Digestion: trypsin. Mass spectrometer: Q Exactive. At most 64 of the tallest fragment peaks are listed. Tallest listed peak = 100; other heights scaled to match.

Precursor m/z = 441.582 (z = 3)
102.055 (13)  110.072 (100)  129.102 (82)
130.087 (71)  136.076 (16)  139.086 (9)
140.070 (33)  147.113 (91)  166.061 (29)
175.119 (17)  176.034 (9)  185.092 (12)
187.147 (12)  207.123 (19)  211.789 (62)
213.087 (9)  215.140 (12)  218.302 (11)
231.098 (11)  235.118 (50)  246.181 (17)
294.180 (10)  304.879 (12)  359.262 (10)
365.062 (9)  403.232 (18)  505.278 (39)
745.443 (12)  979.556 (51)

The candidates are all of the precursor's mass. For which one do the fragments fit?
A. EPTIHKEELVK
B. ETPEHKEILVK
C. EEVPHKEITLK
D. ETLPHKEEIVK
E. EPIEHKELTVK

D, peptide ETLPHKEEIVK. The b and y ion matches total 4 for A, 4 for B, 1 for C, 6 for D and 2 for E.

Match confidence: 99%
Matched peaks: immonium H at 110.07, y1 at 147.11, y1-H2O at 129.10, y1-NH3 at 130.09, y8 at 979.56, internal-PH at 235.12, internal-PH-CO at 207.12, y2 at 246.18, a1 at 102.06, internal-TL at 215.14, y6 at 745.44, b2 at 231.10, y3 at 359.26, b2-H2O at 213.09